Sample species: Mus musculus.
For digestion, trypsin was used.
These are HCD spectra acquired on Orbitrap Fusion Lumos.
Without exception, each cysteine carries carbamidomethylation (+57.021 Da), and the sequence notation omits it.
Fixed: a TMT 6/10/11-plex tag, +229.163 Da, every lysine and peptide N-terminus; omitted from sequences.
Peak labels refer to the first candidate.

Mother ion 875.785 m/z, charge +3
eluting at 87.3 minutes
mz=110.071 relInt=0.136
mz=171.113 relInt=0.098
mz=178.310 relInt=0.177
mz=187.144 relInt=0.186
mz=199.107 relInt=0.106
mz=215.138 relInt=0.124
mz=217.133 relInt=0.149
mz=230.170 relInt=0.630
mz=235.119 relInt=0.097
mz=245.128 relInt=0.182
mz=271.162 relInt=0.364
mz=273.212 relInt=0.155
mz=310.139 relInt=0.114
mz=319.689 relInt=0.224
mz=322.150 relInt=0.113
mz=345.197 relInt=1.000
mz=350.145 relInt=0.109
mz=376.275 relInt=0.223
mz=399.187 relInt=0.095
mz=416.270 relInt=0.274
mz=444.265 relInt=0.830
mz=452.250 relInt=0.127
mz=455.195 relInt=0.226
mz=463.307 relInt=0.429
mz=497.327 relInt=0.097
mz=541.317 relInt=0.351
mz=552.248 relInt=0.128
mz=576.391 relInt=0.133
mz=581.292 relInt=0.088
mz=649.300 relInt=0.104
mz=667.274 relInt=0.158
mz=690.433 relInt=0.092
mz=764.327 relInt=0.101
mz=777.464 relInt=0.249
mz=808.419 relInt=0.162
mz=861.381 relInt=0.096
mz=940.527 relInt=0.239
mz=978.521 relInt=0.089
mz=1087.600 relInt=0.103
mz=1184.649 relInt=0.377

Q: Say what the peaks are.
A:
345.197,b1
444.265,b2
230.170,cleaved tag
463.307,y2
1184.649,y8
541.317,b3
416.270,a2
777.464,y5
940.527,y6
455.195,int. PPME
376.275,y1
245.128,int. PF
667.274,int. PPMEPD
217.133,int. PF-CO
110.071,imm H
576.391,y3
552.248,int. PPPME
350.145,int. PDH
649.300,int. PPPPME
1087.600,y7
235.119,int. HP
690.433,y4

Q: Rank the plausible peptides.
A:
  DVPPPPMEPDHPFYSNISK (0.99)